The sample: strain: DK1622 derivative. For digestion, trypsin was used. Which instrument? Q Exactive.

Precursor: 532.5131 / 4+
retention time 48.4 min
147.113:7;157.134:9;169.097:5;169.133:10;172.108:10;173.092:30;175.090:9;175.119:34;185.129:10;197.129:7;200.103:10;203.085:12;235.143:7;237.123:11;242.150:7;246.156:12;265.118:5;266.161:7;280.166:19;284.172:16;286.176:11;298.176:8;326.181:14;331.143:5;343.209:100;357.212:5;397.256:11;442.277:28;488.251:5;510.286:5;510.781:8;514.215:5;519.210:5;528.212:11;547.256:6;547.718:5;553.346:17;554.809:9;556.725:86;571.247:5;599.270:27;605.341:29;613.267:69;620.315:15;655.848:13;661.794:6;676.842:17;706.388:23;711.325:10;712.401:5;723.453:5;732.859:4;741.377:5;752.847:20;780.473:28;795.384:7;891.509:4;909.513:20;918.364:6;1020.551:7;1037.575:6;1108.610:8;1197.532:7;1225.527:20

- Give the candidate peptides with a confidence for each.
  DRPSDEMSHGIPVTYVPAR - very strong, 99%

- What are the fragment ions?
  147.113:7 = ?;157.134:9 = ?;169.097:5 = int PA;169.133:10 = int PV-28;172.108:10 = y(3)^2+;173.092:30 = ?;175.090:9 = ?;175.119:34 = y(1);185.129:10 = ?;197.129:7 = int PV;200.103:10 = ?;203.085:12 = ?;235.143:7 = ?;237.123:11 = int TY-28;242.150:7 = ?;246.156:12 = y(2);265.118:5 = int TY;266.161:7 = ?;280.166:19 = int PVT-18;284.172:16 = ?;286.176:11 = ?;298.176:8 = int PVT;326.181:14 = y(3)-17;331.143:5 = ?;343.209:100 = y(3);357.212:5 = ?;397.256:11 = ?;442.277:28 = y(4);488.251:5 = ?;510.286:5 = ?;510.781:8 = ?;514.215:5 = ?;519.210:5 = b(9)-18^2+;528.212:11 = b(9)^2+;547.256:6 = ?;547.718:5 = b(10)-18^2+;553.346:17 = ?;554.809:9 = ?;556.725:86 = b(10)^2+;571.247:5 = b(5);599.270:27 = ?;605.341:29 = y(5);613.267:69 = b(11)^2+;620.315:15 = ?;655.848:13 = ?;661.794:6 = b(12)^2+;676.842:17 = ?;706.388:23 = y(6);711.325:10 = b(13)^2+;712.401:5 = ?;723.453:5 = ?;732.859:4 = ?;741.377:5 = ?;752.847:20 = b(14)-18^2+;780.473:28 = ?;795.384:7 = ?;891.509:4 = ?;909.513:20 = ?;918.364:6 = b(8);1020.551:7 = ?;1037.575:6 = ?;1108.610:8 = ?;1197.532:7 = a(11);1225.527:20 = b(11)
Another precursor seems to contribute: TAIAMAQEGGIGVIHK (3+), giving 147.113 y(1), 173.092 b(2), 284.172 y(2), 286.176 b(3), 357.212 b(4), 397.256 y(3), 488.251 b(5), 553.346 y(5), 723.453 y(7), 780.473 y(8), 909.513 y(9), 1037.575 y(10), 1108.610 y(11)